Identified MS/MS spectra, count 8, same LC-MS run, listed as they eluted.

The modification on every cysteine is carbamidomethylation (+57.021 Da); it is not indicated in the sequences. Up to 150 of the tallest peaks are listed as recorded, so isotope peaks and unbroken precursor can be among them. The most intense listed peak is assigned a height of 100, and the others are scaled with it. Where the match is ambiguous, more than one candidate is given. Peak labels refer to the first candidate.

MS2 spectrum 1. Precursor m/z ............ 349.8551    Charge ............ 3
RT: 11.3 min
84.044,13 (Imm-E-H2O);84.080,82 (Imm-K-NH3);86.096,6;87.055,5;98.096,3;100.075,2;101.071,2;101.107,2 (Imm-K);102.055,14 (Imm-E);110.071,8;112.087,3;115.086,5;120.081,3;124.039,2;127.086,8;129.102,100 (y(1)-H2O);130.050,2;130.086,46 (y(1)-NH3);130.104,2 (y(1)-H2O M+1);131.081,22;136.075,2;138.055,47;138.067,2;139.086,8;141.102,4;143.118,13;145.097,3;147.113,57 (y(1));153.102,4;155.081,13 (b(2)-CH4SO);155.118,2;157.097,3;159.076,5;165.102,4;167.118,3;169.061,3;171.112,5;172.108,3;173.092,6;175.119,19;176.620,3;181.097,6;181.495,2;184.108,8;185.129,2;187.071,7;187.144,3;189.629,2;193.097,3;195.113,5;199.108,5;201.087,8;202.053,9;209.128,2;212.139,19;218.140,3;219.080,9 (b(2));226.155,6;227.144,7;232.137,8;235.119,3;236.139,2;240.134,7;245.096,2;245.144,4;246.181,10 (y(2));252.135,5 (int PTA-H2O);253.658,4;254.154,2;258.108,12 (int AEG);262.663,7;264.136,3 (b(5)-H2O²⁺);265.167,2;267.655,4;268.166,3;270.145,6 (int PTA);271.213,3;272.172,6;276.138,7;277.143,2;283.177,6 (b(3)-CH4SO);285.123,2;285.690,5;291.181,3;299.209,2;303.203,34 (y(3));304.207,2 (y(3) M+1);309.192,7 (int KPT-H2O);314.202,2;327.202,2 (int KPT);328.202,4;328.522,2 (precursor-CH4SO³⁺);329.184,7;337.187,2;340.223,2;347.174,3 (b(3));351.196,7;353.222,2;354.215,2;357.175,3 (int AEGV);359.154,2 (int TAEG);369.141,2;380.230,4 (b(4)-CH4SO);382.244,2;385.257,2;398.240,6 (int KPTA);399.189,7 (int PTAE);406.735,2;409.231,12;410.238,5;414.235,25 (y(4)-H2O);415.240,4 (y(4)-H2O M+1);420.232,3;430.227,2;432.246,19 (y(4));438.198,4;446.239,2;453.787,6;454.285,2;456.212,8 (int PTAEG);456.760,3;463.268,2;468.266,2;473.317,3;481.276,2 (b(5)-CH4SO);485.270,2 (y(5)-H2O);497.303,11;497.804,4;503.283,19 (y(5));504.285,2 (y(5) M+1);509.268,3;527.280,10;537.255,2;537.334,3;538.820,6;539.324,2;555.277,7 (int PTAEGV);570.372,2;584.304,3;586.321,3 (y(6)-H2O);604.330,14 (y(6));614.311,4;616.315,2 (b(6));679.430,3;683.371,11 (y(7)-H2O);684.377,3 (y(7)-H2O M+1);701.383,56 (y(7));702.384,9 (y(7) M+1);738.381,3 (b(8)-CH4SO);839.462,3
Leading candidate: AM(ox)KPTAEGVK
Estimated confidence: 99%
Close rivals: -

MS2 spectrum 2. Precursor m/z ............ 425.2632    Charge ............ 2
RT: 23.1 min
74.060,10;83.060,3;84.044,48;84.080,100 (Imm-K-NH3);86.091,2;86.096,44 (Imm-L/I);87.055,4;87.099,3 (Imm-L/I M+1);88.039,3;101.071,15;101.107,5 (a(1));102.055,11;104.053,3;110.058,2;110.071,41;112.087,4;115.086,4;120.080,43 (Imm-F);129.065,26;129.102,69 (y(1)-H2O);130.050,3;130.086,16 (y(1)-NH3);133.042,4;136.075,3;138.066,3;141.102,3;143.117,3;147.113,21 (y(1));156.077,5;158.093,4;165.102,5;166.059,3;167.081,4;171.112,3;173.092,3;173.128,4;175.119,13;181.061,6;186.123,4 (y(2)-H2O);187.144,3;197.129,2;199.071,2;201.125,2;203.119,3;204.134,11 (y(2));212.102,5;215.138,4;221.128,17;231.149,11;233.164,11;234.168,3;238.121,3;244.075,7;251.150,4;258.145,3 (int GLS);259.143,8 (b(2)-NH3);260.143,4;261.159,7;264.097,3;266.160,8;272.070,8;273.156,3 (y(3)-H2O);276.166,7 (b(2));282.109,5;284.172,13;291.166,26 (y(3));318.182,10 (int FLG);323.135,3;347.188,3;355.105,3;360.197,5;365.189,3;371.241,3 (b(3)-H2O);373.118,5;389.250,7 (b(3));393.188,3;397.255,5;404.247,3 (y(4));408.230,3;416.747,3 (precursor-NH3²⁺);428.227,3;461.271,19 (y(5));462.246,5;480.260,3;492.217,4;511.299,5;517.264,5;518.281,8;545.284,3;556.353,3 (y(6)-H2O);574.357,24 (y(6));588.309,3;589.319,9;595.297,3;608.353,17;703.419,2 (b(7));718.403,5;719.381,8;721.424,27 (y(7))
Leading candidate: KFLGLSGK
Estimated confidence: 99%
Close rivals: -

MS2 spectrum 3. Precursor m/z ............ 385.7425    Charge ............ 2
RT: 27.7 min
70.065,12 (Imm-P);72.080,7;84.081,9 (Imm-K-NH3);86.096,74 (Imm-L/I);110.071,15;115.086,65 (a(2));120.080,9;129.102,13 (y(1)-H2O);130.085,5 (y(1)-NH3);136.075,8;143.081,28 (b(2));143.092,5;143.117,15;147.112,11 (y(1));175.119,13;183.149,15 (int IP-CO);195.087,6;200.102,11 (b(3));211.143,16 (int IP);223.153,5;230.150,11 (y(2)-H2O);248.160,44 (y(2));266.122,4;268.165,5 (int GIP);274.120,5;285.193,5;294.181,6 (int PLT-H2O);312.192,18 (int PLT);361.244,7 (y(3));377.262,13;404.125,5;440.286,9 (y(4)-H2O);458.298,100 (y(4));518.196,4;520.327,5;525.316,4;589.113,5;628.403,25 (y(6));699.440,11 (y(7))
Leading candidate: AAGIPLTK
Estimated confidence: 99%
Close rivals: -

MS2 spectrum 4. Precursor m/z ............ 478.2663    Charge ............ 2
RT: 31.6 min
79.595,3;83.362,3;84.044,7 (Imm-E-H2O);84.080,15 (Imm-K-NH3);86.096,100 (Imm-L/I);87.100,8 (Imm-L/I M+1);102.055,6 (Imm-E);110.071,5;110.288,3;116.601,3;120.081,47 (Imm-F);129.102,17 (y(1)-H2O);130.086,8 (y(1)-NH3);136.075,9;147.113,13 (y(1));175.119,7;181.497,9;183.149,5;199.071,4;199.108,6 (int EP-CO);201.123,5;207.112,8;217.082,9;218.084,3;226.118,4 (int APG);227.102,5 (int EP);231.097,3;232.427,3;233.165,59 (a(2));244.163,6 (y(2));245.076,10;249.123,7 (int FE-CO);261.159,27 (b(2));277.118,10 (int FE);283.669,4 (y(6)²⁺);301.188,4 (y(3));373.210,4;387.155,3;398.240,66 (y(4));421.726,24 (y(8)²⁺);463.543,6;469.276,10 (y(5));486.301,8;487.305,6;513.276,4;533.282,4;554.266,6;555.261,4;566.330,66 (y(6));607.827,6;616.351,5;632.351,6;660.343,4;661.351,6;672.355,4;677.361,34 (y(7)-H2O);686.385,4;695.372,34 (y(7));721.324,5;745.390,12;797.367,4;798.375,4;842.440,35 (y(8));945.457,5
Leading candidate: IFEPAPGPK
Estimated confidence: 99%
Close rivals: -

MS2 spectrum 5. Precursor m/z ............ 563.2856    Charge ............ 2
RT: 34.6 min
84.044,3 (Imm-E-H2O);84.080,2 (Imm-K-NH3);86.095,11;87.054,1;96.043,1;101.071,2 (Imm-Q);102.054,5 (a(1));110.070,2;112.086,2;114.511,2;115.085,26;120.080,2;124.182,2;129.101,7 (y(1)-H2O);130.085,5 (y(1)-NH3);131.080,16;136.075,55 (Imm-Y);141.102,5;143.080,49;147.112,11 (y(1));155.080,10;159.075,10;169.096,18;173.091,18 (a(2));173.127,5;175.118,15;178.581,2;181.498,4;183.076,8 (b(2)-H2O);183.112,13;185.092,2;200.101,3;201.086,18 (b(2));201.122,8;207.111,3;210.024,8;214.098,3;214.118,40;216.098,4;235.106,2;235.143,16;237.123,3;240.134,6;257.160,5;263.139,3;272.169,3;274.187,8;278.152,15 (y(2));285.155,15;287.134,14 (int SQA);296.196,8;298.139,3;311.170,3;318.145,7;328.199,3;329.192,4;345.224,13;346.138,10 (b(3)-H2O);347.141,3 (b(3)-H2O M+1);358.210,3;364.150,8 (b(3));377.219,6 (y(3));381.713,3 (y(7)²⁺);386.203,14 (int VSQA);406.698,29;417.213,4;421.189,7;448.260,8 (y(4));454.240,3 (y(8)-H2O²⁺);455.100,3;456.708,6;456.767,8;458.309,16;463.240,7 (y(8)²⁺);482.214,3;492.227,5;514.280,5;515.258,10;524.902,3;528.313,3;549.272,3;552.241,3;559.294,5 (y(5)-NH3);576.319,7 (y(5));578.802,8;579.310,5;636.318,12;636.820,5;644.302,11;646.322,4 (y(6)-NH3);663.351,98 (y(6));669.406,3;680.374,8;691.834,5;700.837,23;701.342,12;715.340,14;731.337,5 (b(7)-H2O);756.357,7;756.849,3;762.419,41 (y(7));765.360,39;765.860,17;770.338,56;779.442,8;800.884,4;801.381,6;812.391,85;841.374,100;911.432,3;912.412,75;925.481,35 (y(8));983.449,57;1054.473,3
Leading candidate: EAYVSQAVMK
Estimated confidence: 99%
Close rivals: -

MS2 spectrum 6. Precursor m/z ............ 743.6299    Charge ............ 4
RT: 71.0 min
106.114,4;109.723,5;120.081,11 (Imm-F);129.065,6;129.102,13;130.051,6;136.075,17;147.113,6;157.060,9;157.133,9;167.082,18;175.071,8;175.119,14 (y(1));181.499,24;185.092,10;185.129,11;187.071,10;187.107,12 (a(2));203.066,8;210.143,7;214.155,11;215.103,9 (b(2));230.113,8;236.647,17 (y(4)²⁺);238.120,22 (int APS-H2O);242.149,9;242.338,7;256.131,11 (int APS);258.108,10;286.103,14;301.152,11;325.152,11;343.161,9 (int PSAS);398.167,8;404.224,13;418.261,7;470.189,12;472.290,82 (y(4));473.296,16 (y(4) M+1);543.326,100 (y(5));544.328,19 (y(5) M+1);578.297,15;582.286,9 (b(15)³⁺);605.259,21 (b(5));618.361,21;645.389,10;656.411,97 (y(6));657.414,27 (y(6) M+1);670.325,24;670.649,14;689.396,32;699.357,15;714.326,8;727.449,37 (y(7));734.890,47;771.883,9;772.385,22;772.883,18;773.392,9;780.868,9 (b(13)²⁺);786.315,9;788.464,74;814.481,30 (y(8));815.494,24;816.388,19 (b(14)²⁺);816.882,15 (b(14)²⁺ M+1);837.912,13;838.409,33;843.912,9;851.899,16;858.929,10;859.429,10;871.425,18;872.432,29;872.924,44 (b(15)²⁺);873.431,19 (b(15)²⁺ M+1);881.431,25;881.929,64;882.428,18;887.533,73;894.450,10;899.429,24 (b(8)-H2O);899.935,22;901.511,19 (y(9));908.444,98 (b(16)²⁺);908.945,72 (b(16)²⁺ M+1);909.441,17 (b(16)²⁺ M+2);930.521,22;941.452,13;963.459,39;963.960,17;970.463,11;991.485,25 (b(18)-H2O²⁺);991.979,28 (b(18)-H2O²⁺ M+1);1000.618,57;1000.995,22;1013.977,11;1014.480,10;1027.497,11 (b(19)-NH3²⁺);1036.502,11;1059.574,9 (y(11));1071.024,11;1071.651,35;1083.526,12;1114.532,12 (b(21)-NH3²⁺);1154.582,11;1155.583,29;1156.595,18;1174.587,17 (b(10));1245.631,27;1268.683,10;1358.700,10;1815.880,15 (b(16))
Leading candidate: DVFNEKPSKEEQEALAPSASSAIAPSLR
Estimated confidence: 99%
Close rivals: -

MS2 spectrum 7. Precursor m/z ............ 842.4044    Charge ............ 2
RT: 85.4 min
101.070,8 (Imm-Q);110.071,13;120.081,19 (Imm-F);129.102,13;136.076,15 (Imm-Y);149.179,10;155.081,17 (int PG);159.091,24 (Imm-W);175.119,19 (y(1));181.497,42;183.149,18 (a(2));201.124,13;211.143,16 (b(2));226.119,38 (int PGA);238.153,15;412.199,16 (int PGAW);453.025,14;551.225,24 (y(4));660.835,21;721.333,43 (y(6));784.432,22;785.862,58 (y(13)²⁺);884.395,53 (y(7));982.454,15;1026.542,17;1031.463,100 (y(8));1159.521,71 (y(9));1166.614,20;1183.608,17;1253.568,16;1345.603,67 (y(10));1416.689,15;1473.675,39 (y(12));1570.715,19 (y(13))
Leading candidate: LPGAWQFYGICESR
Estimated confidence: 99%
Close rivals: -

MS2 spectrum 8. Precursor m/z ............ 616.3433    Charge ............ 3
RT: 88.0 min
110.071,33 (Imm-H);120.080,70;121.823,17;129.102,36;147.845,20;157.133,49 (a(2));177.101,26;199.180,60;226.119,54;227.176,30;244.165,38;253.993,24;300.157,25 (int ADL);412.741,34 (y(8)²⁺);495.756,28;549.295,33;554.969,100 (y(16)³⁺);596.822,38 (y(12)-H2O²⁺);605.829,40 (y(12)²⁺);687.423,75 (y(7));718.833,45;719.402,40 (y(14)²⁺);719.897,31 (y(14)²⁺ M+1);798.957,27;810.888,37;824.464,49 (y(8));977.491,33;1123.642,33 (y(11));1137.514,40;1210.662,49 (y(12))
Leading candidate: ALPQNISADLHAAISAVR
Estimated confidence: 90%
Close rivals: -

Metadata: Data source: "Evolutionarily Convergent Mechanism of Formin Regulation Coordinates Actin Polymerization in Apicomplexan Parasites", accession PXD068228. Species of origin: Toxoplasma gondii ME49. The sample: strain: ME49; extract: in-gel tryptic digest. Enzyme used for proteolysis: trypsin. Measurements were performed with Orbitrap Eclipse as the instrument.